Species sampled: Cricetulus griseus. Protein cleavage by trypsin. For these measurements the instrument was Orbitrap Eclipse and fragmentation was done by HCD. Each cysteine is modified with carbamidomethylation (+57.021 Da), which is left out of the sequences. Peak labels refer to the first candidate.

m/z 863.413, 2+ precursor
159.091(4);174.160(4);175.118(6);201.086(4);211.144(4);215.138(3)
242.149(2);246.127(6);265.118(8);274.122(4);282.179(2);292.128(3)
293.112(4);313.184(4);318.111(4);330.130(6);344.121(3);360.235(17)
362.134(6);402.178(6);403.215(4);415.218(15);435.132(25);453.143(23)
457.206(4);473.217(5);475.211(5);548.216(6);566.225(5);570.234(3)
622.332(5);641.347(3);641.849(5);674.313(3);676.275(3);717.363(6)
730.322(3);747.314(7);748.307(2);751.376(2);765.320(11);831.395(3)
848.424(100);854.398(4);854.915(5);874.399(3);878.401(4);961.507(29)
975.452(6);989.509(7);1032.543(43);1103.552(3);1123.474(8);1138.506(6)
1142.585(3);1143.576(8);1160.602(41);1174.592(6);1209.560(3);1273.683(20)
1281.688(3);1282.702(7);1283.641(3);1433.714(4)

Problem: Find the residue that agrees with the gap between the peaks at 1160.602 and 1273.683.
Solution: The two peaks differ by 113.081; this matches leucine or isoleucine (L/I), residue mass 113.084.

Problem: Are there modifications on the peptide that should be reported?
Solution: No, none.

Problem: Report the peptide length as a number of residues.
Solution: The peptide is 14 residues long.

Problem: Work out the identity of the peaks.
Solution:
- 175.118: y1+ +R
- 360.235: y3+ +GK
- 622.332: y5+ +FD
- 751.376: y6+ +E
- 848.424: y7+ +P
- 961.507: y8+ +L
- 1032.543: y9+ +A
- 1160.602: y10+ +Q
- 1273.683: y11+ +I
- 1433.714: y12+ +C
- 717.363: y12++
- 293.112: b2+ +EY
- 453.143: b3+ +C
- 566.225: b4+ +I
- 765.320: b6+ +QA
- 878.401: b7+ +L
- 975.452: b8+ +P
- 831.395: y7-NH3+
- 1142.585: y10-H2O+
- 1143.576: y10-NH3+
- 435.132: b3-H2O+
- 548.216: b4-H2O+
- 676.275: b5-H2O+
- 747.314: b6-H2O+
- 265.118: a2+
- 211.144: internal LP
- 242.149: internal IQ
- 246.127: internal CI-CO
- 274.122: internal CI
- 282.179: internal ALP
- 313.184: internal IQA
- 402.178: internal CIQ
- 473.217: internal CIQA
- 674.313: internal PEFDGK

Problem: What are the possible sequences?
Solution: EYCIQALPEFDGKR
Confidence in the match: 99%

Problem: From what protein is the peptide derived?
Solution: Endoplasmin (Hsp90b1, G3HQM6), residues 574 to 587.

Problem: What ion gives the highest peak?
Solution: m/z 848.424 is assigned as y7+, that is, the last 7 residues (PEFDGKR), charge 1+.